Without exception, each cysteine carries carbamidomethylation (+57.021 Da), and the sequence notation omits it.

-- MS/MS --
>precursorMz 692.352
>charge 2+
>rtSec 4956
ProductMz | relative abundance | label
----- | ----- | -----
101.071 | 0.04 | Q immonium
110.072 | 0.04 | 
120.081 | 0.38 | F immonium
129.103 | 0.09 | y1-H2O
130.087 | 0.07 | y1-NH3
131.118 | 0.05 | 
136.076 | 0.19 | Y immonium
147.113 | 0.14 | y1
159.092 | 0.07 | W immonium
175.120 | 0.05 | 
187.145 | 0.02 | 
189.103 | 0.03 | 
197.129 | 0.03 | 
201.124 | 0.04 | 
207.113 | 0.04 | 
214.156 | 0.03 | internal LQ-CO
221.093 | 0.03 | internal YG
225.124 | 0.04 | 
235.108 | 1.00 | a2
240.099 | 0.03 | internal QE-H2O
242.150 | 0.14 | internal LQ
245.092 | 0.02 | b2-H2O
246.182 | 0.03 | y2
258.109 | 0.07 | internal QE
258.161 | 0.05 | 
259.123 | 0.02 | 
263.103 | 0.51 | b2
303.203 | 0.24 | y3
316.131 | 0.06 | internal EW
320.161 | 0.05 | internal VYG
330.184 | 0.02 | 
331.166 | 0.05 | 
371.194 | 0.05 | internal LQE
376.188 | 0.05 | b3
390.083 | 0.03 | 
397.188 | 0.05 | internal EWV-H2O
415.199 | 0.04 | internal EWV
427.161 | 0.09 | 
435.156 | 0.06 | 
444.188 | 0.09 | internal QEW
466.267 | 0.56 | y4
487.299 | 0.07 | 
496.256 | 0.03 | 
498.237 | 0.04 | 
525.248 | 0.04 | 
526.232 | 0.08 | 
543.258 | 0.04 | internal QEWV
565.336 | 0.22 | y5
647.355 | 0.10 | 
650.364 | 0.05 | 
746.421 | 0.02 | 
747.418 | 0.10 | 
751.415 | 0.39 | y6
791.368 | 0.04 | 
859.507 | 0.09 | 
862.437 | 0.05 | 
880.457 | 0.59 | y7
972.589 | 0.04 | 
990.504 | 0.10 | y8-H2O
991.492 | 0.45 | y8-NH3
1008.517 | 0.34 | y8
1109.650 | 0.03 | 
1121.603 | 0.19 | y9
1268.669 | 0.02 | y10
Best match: N[+0.9840]FLQEWVYGVK
Est. probability: 0.99
Mods: deamidation on N1; Chemical formula: C67H94N14O18; Calculated mass: 1382.6871 Da; Cleavages seen: 10 of 10; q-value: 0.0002; Neutral mass: 1382.689 Da

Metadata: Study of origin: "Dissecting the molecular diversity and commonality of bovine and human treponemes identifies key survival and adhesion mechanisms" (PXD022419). Sample conditions: organism: Treponema phagedenis; material: cell pellet. Proteolytic enzyme: trypsin. Spectrometer: Q Exactive.